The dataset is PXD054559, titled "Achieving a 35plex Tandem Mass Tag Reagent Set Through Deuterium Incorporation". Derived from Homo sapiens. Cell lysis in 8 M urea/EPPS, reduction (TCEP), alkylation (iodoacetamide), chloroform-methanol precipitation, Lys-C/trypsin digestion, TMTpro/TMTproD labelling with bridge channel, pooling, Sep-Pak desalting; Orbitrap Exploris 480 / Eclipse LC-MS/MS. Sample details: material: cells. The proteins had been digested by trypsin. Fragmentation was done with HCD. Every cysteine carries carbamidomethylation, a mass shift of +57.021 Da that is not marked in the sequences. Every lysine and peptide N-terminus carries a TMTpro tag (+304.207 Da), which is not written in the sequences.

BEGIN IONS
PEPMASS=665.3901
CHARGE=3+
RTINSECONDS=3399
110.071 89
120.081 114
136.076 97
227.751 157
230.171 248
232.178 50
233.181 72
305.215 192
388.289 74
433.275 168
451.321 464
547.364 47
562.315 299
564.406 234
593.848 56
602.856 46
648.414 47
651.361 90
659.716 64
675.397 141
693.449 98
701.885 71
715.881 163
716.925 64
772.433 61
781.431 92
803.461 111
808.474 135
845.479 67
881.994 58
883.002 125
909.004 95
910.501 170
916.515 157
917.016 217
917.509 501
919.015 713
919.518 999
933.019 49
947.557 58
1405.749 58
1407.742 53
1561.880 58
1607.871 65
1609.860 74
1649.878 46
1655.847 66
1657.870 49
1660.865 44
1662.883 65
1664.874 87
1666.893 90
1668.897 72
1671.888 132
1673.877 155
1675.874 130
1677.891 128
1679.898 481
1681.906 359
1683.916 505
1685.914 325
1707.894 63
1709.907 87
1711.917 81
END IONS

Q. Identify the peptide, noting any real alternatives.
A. QELQNLRDEIK, probability 99%

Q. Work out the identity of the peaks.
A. 917.509: b5 | 451.321: y1 | 562.315: b2 | 564.406: y2 | 305.215: intact tag | 433.275: b1 | 715.881: b9^2+ | 675.397: b3 | 808.474: y4 | 803.461: b4 | 693.449: y3 | 651.361: b8^2+ | 659.716: parent-NH3^3+ | 716.925: y9^2+ | 772.433: b10^2+ | 1561.880: y10 | 947.557: y5-NH3 | 593.848: b7^2+

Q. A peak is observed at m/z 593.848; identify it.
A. m/z 593.848 corresponds to b7^2+, i.e. the first 7 residues (QELQNLR), charge 2+.

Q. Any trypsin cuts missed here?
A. 1, namely after R7.

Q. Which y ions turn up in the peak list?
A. y1, y2, y3, y4, y9 and y10.

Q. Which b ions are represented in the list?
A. b1, b2, b3, b4, b5, b7, b8, b9 and b10.